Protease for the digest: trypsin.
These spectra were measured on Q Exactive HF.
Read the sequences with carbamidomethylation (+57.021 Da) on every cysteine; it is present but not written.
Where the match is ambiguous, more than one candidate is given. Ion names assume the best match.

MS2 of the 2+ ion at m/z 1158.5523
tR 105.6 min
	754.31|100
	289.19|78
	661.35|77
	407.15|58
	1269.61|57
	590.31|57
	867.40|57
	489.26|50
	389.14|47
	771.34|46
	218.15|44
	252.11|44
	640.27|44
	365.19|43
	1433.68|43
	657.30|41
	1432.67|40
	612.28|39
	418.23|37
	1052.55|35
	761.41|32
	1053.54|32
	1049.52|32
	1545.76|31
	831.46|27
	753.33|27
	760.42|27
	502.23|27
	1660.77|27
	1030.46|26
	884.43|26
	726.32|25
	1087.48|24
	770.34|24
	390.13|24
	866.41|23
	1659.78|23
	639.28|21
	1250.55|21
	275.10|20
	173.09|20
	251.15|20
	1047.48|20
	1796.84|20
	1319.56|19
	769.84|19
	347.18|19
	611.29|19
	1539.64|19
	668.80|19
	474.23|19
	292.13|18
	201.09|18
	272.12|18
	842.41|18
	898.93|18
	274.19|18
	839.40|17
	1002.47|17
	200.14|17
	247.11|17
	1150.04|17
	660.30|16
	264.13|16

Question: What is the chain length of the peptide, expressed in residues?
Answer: The peptide is 21 residues long.

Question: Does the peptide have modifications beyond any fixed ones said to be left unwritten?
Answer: No, nothing to report.

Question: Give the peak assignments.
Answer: AT internal at 173.09, y2-H2O at 200.14, AE internal at 201.09, y2 at 218.15, IH internal at 251.15, HN internal at 252.11, a2 at 264.13, AEA internal at 272.12, b2-NH3 at 275.10, y3 at 289.19, b2 at 292.13, IHN internal at 365.19, b3-H2O at 389.14, b3-NH3 at 390.13, b3 at 407.15, y4 at 418.23, y5 at 489.26, b4-H2O at 502.23, y6 at 590.31, b5-H2O at 639.28, b5-NH3 at 640.27, b5 at 657.30, y7 at 661.35, b11-H2O^2+ at 668.80, b6-H2O at 753.33, b6-NH3 at 754.31, y8 at 760.42, b13-H2O^2+ at 769.84, b13-NH3^2+ at 770.34, b6 at 771.34, y9 at 831.46, b7-H2O at 866.41, b7-NH3 at 867.40, b7 at 884.43, y17^2+ at 898.93, b8-NH3 at 1030.46, b8 at 1047.48, y11 at 1049.52, b9-NH3 at 1087.48, p-NH3^2+ at 1150.04, b10-NH3 at 1250.55, y13 at 1269.61, y14 at 1432.67, y14 isotope at 1433.68, b13-NH3 at 1539.64, y15 at 1545.76, y16 at 1659.78, y16 isotope at 1660.77, y17 at 1796.84

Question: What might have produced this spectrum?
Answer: QYDIHNLYGYSMAVATAEAAK
ID confidence: 99%
Other contenders: none found

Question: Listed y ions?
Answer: y2, y3, y4, y5, y6, y7, y8, y9, y11, y13, y14, y15, y16 and y17.